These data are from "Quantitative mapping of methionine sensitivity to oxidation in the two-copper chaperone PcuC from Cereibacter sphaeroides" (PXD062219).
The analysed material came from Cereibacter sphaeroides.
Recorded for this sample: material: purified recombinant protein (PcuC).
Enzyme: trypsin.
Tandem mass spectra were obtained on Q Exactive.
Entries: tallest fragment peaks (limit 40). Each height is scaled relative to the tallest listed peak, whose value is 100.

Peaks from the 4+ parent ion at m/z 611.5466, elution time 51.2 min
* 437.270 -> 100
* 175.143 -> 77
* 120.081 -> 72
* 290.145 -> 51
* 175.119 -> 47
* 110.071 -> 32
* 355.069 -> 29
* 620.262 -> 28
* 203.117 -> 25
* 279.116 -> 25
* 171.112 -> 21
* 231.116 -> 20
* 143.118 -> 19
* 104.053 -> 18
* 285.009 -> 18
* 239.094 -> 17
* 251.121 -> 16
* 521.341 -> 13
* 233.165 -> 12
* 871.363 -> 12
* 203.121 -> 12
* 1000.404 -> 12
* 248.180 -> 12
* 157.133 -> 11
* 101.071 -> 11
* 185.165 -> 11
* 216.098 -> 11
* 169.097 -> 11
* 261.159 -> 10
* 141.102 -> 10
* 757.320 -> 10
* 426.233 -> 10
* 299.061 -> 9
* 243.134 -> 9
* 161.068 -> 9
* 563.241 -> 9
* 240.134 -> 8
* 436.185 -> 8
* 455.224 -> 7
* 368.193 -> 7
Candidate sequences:
  VASPAAQSGAIFMVIENHGASDDR	0.90
Cleavages seen: 9 of 23 | Protein's organism: Cereibacter sphaeroides | Order not fixed by the main ion series: V1-A2, S3-A5, A6-I15, A20-D22
Peak annotations: 101.071 imm Q; 104.053 imm M; 110.071 imm H; 120.081 imm F; 141.102 int PA-CO; 143.118 a2; 169.097 int PA; 171.112 b2; 175.119 y1; 203.121 int MV-CO; 216.098 int QS; 231.116 int MV; 233.165 int IF-CO; 240.134 b3-H2O; 243.134 int IE; 251.121 int FM-CO; 261.159 int IF; 279.116 int FM; 290.145 y2; 368.193 int PAAQ; 426.233 b5; 436.185 y8²⁺; 455.224 int PAAQS; 563.241 y5; 620.262 y6; 757.320 y7; 871.363 y8; 1000.404 y9